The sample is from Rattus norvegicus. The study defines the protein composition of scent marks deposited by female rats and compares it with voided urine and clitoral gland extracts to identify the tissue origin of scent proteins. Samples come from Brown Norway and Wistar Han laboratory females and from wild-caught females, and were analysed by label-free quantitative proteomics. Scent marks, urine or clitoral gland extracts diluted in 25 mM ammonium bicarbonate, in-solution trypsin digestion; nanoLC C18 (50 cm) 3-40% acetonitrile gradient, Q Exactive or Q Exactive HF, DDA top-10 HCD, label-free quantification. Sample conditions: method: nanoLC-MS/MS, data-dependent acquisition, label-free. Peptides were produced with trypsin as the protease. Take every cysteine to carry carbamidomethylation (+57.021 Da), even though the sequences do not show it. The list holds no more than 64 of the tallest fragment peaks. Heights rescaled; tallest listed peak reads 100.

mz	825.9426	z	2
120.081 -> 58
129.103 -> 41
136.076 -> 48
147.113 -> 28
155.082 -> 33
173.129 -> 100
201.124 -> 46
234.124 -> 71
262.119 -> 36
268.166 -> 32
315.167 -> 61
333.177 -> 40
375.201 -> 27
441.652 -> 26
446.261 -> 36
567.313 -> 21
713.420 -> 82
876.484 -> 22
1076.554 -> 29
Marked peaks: 147.113 y1, 333.177 y3, 446.261 y4, 713.420 y7, 876.484 y8, 1076.554 y10, 201.124 b2, 315.167 b3, 129.103 y1-18, 173.129 a2, 155.082 internal PG, 234.124 internal NF-28, 262.119 internal NF, 268.166 internal PGI, 375.201 internal NFL, 567.313 internal PGILGQ[Deamidated], 120.081 imm F, 136.076 imm Y
Rank 1: TVNFLEAYPGILGQ[Deamidated]K - confident
Modifications: deamidation on Q14
Precursor mass error: +2.5 ppm
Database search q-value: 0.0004
Protein's organism: Rattus norvegicus
Residues whose order the peaks leave open: T1-V2, F4-L5, E6-A7, P9-I11, G13-Q14